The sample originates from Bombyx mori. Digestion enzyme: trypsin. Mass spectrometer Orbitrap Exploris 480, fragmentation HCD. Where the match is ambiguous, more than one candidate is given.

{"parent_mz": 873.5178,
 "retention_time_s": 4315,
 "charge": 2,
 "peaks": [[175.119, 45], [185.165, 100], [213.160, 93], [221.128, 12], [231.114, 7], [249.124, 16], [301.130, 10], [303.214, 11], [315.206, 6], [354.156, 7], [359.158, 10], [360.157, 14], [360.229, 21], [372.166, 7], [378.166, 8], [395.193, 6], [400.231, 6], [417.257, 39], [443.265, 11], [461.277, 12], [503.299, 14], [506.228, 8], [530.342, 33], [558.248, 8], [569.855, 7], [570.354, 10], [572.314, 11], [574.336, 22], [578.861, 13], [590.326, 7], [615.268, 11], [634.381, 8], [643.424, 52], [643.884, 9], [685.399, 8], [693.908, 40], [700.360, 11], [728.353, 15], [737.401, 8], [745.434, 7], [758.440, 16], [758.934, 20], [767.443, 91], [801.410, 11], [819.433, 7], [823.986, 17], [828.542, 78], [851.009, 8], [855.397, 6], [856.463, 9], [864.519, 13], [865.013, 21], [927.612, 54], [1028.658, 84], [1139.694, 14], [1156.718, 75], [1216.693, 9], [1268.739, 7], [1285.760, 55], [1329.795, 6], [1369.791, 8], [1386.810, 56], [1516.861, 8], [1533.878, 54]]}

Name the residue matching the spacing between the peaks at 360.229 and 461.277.
The step is 101.048; threonine (T) has residue mass 101.048 and matches it.

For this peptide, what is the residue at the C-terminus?
R (arginine).

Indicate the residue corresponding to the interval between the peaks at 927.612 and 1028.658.
With a residue mass of 101.048, threonine (T) matches the gap of 101.046.

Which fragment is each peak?
175.119 is y1 +R | 303.214 is y2 +K | 417.257 is y3 +N | 530.342 is y4 +I | 643.424 is y5 +L | 828.542 is y6 +K(cam) | 927.612 is y7 +V | 1028.658 is y8 +T | 1156.718 is y9 +Q | 578.861 is y9²⁺ | 1285.760 is y10 +E | 1386.810 is y11 +T | 693.908 is y11²⁺ | 1533.878 is y12 +F | 767.443 is y12²⁺ | 823.986 is y13²⁺ +I | 213.160 is b2 +VI | 360.229 is b3 +F | 461.277 is b4 +T | 819.433 is b7 +EQT | 1216.693 is b10 +VK(cam)L | 400.231 is y3-NH3 | 1139.694 is y9-NH3 | 569.855 is y9-H2O²⁺ | 570.354 is y9-NH3²⁺ | 1268.739 is y10-NH3 | 634.381 is y10-H2O²⁺ | 1369.791 is y11-NH3 | 685.399 is y11-NH3²⁺ | 1516.861 is y12-NH3 | 758.440 is y12-H2O²⁺ | 758.934 is y12-NH3²⁺ | 443.265 is b4-H2O | 572.314 is b5-H2O | 801.410 is b7-H2O | 185.165 is a2 | 864.519 is parent-H2O²⁺ | 865.013 is parent-NH3²⁺ | 221.128 is internal-FT-CO | 231.114 is internal-FT-H2O | 249.124 is internal-FT | 359.158 is internal-TEQ | 360.157 is internal-FTE-H2O | 378.166 is internal-FTE | 506.228 is internal-FTEQ

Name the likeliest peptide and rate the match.
VIFTEQTVK(cam)LINKR
Estimated probability: 90%

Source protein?
Low molecular mass lipoprotein PBMHP-6 (P09334), residues 102 to 115; number of other genes with the same peptide: 1.

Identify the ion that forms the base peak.
m/z 185.165 is assigned as a2, that is, the first 2 residues (VI), charge 1+, minus CO.

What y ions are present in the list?
y1, y2, y3, y4, y5, y6, y7, y8, y9, y10, y11, y12 and y13.

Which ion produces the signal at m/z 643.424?
The m/z 643.424 peak is y5, meaning the last 5 residues (LINKR), charge 1+.